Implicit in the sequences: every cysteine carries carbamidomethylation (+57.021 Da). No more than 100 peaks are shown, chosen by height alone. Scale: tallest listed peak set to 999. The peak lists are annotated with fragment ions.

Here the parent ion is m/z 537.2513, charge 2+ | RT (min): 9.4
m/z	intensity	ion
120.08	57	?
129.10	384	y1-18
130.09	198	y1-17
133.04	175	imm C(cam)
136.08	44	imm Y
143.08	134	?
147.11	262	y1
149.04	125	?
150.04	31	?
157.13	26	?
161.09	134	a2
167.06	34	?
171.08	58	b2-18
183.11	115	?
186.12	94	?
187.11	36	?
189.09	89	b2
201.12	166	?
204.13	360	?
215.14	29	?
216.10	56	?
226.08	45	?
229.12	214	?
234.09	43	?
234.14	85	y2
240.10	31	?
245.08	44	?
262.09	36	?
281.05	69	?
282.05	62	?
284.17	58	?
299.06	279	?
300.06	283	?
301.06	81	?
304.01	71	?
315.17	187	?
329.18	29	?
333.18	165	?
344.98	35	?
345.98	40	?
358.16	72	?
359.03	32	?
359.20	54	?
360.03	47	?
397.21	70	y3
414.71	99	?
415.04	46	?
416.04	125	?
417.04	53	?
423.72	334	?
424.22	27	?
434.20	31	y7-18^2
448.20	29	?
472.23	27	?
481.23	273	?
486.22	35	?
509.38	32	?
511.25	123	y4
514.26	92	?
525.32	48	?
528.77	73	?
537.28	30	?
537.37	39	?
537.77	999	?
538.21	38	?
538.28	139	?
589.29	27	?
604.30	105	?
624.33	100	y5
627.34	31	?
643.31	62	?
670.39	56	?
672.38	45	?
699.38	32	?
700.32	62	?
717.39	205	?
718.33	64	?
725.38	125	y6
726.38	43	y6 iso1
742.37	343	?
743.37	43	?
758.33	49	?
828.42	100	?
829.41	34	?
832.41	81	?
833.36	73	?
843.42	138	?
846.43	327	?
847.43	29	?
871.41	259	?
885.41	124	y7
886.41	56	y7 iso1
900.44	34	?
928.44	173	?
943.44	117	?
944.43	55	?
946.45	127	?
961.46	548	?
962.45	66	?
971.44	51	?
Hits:
  STCTINYSK, 0.99
Modified residues: only the fixed ones | Monoisotopic mass: 1072.4859 Da | Source protein: Alpha-aminoadipic semialdehyde dehydrogenase (ALDH7A1, P49419) | Taxon: Homo sapiens | Measured neutral mass: 1072.488 Da

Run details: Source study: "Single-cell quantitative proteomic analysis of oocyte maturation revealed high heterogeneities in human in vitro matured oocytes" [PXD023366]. Species sampled: Homo sapiens. Experimental condition: material: oocyte (single cell); time: germinal vesicle stage; treatment: none (immature). The proteins had been digested by trypsin. The fragmentation method was HCD, and the measurements were made on Q Exactive HF.